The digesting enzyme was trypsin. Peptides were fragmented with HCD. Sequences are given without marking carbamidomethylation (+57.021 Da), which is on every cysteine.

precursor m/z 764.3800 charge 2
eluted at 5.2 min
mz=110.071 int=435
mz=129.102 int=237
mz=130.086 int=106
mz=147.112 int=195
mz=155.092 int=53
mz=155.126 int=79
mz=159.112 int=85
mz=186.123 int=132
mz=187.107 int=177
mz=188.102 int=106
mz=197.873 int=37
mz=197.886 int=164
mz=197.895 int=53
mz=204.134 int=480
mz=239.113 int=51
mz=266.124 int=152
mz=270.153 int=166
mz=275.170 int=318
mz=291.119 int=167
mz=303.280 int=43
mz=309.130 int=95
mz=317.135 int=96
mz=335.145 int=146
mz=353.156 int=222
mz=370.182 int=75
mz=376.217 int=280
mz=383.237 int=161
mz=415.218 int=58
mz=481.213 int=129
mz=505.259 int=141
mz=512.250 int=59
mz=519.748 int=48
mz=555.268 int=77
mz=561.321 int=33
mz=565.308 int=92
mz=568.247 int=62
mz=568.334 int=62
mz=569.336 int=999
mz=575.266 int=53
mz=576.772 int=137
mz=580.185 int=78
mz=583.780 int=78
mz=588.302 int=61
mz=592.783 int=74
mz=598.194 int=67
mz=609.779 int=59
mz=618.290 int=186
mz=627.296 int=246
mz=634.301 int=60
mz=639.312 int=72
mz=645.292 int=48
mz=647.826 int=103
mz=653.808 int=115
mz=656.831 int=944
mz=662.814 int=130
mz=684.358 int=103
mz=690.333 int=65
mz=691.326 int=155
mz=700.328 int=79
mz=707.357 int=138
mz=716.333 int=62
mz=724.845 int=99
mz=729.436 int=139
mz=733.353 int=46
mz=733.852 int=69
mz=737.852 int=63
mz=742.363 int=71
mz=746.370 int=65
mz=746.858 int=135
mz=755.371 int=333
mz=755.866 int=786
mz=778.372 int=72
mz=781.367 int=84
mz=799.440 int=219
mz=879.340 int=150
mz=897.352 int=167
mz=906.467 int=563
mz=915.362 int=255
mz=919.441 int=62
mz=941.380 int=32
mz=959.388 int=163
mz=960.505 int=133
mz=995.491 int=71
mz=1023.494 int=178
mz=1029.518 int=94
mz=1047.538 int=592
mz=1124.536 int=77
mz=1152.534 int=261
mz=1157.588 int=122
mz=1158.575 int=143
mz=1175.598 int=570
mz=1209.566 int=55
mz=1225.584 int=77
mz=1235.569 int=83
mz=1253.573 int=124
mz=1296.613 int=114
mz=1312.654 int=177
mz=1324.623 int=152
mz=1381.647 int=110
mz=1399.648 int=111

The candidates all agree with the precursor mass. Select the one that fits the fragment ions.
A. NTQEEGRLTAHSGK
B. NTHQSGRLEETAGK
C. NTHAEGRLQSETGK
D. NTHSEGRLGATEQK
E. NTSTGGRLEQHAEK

B

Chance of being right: 0.99
Assigned peaks:
110.071	imm H
129.102	y1-H2O
130.086	y1-NH3
147.112	y1
186.123	y2-H2O
187.107	y2-NH3
188.102	a2
204.134	y2
239.113	TH internal
266.124	HQ internal
275.170	y3
335.145	b3-H2O
353.156	b3
376.217	y4
481.213	b4
505.259	y5
512.250	b9^2
568.247	b5
576.772	b10^2
588.302	y11^2
618.290	b11-H2O^2
627.296	b11^2
634.301	y6
647.826	y12-H2O^2
653.808	b12-H2O^2
656.831	y12^2
662.814	b12^2
691.326	b13^2
707.357	y13^2
755.371	prec-H2O^2
755.866	prec-NH3^2
781.367	b7
960.505	y9
1023.494	b9
1047.538	y10
1124.536	a10
1152.534	b10
1157.588	y11-H2O
1158.575	y11-NH3
1175.598	y11
1225.584	a11
1235.569	b11-H2O
1253.573	b11
1312.654	y12
1324.623	b12
1381.647	b13